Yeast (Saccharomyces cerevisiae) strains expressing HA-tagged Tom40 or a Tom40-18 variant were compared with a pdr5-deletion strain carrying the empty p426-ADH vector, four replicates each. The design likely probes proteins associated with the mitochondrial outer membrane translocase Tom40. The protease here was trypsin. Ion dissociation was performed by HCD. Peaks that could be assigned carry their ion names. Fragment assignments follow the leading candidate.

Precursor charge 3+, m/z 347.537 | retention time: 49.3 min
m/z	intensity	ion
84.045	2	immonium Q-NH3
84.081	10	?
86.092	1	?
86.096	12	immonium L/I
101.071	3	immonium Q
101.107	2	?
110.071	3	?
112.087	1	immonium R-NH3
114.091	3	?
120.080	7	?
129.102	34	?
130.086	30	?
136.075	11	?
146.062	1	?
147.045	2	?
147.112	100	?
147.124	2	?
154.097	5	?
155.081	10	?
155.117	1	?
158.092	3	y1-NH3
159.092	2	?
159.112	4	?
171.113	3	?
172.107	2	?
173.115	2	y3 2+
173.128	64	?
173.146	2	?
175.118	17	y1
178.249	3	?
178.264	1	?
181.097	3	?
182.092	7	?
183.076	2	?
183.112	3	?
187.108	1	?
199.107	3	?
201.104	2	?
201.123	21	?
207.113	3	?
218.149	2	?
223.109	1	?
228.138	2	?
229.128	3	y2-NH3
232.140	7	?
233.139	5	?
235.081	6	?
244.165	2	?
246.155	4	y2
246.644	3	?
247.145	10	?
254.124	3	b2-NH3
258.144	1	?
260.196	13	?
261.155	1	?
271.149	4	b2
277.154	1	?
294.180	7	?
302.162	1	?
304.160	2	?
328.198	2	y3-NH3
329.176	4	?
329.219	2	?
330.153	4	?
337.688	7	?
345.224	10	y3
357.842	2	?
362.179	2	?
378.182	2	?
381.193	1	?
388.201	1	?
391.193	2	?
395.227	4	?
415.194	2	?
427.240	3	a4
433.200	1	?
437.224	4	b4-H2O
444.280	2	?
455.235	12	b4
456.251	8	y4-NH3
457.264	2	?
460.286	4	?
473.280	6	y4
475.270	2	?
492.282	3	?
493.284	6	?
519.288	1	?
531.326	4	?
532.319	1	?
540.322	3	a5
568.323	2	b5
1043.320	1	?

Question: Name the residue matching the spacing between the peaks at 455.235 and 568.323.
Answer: Observed 113.088, residue mass 113.084, matched to leucine or isoleucine (L/I).

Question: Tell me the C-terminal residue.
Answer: Arginine, symbol R.

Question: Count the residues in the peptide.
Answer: Residues: 9.

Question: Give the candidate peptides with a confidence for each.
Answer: NRPSIQVAR, probability 99%

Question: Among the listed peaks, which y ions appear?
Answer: y1, y2, y3 and y4.

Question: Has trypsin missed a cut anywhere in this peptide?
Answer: Missed sites: 0.

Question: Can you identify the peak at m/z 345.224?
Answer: The ion at m/z 345.224 is y3, corresponding to the last 3 residues (VAR), charge 1+.